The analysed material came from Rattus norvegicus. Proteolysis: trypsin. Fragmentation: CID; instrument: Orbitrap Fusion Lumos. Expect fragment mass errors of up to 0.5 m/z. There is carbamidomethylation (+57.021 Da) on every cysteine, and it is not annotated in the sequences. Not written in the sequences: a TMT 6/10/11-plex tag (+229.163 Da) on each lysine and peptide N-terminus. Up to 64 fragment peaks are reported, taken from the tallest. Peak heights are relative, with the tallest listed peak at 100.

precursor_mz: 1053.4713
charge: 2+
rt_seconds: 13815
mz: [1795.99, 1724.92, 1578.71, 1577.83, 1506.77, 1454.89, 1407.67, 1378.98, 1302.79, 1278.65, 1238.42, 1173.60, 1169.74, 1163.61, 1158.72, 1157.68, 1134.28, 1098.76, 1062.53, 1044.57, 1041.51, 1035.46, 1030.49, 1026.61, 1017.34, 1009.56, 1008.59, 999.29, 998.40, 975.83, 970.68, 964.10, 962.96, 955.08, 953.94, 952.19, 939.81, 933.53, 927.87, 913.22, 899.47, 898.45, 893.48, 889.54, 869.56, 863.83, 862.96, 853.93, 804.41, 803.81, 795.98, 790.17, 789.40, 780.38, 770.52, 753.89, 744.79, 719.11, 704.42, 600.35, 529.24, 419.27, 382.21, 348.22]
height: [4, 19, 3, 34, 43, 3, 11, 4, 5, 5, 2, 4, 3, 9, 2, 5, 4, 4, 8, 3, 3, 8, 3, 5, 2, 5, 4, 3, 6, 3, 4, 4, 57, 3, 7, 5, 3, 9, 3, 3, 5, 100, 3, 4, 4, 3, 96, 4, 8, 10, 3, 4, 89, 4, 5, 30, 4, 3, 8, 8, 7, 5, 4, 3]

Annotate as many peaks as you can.
- 382.21: y(3) +AEY
- 529.24: y(4) +F
- 600.35: y(5) +A
- 1173.60: y(10)
- 770.52: b(4)
- 933.53: b(5) +Y
- 1062.53: b(6) +E
- 1163.61: b(7) +T
- 1278.65: b(8) +D
- 1407.67: b(9) +E
- 1506.77: b(10) +V
- 1577.83: b(11) +A
- 1724.92: b(12) +F
- 1795.99: b(13) +A
- 1026.61: y(9)-H2O
- 1578.71: b(11)+i

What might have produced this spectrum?
VYDYYETDEVAFAEY
Conf.: 0.99
Competing matches: none in contention